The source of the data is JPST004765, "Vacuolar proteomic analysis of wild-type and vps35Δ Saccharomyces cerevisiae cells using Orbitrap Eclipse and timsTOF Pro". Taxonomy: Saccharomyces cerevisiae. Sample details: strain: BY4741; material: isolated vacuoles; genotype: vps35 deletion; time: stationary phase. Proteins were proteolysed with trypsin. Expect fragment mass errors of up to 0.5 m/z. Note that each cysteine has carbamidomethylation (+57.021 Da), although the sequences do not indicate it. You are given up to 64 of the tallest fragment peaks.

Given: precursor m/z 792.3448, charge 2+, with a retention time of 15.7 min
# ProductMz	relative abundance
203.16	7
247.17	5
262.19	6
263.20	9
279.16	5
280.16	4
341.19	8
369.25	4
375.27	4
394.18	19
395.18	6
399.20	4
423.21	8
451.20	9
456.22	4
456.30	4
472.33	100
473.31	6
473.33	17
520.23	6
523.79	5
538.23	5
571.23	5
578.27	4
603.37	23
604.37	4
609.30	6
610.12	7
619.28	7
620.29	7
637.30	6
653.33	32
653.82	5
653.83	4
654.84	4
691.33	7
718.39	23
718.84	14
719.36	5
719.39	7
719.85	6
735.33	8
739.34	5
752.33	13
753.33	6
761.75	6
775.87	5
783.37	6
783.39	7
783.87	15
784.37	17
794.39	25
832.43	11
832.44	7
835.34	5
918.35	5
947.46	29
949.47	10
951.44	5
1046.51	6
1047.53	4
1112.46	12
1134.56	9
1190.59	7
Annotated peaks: y4+ (472.33) | y12++ (653.33) | y8+ (947.46) | y6+ (718.39) | y5+ (603.37) | b3+ (394.18) | y13++ (718.84) | b7+ (752.33) | b10+ (1112.46) | y7+ (832.43) | b4+ (451.20) | b7-NH3+ (735.33) | a4+ (423.21) | prec-H2O++ (783.39) | y11+ (1190.59) | b6-H2O+ (619.28) | b6+ (637.30) | y4+ isotope (473.31) | y9+ (1046.51) | y2+ (262.19) | b7+ isotope (753.33) | a6+ (609.30) | b3+ isotope (395.18) | b5-H2O+ (520.23) | y9++ (523.79) | b5+ (538.23) | b2+ (279.16) | y3+ (375.27) | y5+ isotope (604.37) | y9+ isotope (1047.53)
Ranked matches:
#1 FMDGSVDNDMPISR (confidence 99%)
PTMs: none | Formula: C65H102N18O24S2 | Error: -0.3 ppm | Bonds covered: 12 of 13 | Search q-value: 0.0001 | Stretches of unproven order: S13-R14